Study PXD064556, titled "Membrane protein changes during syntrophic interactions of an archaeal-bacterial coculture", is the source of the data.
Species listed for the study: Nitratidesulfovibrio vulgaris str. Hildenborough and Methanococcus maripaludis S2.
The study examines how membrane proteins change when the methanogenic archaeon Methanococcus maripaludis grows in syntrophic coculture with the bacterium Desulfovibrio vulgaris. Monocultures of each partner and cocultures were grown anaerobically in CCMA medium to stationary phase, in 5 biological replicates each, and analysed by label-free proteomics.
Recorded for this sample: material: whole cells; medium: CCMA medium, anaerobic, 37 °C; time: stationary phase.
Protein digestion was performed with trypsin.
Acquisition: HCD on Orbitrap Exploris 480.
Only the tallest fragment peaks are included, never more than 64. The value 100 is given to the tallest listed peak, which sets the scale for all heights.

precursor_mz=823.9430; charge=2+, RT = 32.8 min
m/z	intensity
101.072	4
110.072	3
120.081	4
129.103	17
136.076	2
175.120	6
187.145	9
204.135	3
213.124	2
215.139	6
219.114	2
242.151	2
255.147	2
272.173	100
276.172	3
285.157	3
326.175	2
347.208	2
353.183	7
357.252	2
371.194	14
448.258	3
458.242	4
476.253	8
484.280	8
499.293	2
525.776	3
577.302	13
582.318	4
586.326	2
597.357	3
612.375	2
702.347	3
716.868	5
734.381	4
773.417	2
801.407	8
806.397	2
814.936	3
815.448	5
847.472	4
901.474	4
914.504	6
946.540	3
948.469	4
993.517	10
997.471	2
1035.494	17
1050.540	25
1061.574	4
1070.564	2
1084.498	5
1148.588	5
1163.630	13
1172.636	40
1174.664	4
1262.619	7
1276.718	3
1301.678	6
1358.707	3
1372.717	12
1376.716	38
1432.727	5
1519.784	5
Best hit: TLGLNISFSHPFEGK
Confidence: fairly confident
Modifications: none; Elemental formula: C76H115N19O22; Explained intensity: 22%; Bond coverage: 8 of 14; Taxon: Nitratidesulfovibrio vulgaris; Measured neutral mass: 1645.871 Da
Interpreted peaks: imm. H at 110.072; imm. F at 120.081; y1-H2O at 129.103; a2 at 187.145; y2 at 204.135; b2 at 215.139; b5 at 499.293; y5 at 577.302; b6 at 612.375; y13^2 at 716.868; y14^2 at 773.417; p-H2O^2 at 814.936; y8 at 948.469; y9 at 1035.494; b10 at 1070.564; y10 at 1148.588; y11 at 1262.619; y13 at 1432.727
Likely interfering peptide: KFAEPEVLFLSDPR (2+), giving y1 at 175.120; y2 at 272.173; b2 at 276.172; b3 at 347.208; b4 at 476.253; b6 at 702.347; y7 at 847.472; b8 at 914.504; y8 at 946.540; b9 at 1061.574; y10 at 1172.636; b10 at 1174.664; y11 at 1301.678; y12 at 1372.717; b12 at 1376.716; y13 at 1519.784